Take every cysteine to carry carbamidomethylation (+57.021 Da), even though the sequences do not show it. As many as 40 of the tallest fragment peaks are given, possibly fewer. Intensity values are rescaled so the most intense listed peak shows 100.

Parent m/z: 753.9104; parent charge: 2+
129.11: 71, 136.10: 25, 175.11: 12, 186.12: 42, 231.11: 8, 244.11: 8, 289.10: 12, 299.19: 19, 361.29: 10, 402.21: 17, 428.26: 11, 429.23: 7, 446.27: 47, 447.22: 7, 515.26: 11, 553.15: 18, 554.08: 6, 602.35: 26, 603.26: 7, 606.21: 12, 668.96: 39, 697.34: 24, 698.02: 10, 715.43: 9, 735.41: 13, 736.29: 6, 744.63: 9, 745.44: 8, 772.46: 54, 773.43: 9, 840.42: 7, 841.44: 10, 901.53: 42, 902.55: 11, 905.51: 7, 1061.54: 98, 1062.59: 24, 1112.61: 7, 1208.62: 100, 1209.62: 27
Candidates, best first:
  LGKFCEGLSILNR (high, 99%)
Chemical formula: C66H111N19O19S
Error: +2.5 ppm
Intensity explained: 72%
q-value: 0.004
Neutral mass: 1505.806 Da
Cleavage: one end was not made by the enzyme
Marked peaks:
129.11: 71 (?), 136.10: 25 (?), 175.11: 12 (y1), 186.12: 42 (?), 231.11: 8 (?), 244.11: 8 (?), 289.10: 12 (y2), 299.19: 19 (b3), 361.29: 10 (?), 402.21: 17 (y3), 428.26: 11 (b4-H2O), 429.23: 7 (?), 446.27: 47 (b4), 447.22: 7 (b4 iso1), 515.26: 11 (y4), 553.15: 18 (?), 554.08: 6 (?), 602.35: 26 (y5), 603.26: 7 (y5 iso1), 606.21: 12 (b5), 668.96: 39 (y11^2), 697.34: 24 (y12^2 or y6-H2O), 698.02: 10 (?), 715.43: 9 (y6), 735.41: 13 (b6), 736.29: 6 (b6 iso1), 744.63: 9 (?), 745.44: 8 (?), 772.46: 54 (y7), 773.43: 9 (y7 iso1), 840.42: 7 (?), 841.44: 10 (?), 901.53: 42 (y8), 902.55: 11 (y8 iso1), 905.51: 7 (b8), 1061.54: 98 (y9), 1062.59: 24 (y9 iso1), 1112.61: 7 (?), 1208.62: 100 (y10), 1209.62: 27 (y10 iso1)

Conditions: Organism of origin: Sus scrofa domesticus. The study asks which proteins in seminal plasma extracellular vesicles relate to sperm motility in boars. Eight Duroc boars were split into high and low sperm motility groups (four each), and vesicle proteomes were compared by label-free LC-MS/MS alongside whole-transcriptome sequencing. The sample: strain: Duroc; material: seminal plasma extracellular vesicles; method: nano-LC C18, Orbitrap Fusion Lumos, positive mode, data-dependent acquisition. Protease used: trypsin. The fragments were produced by HCD. Fragments were measured at unit resolution, so match them within 0.5 m/z.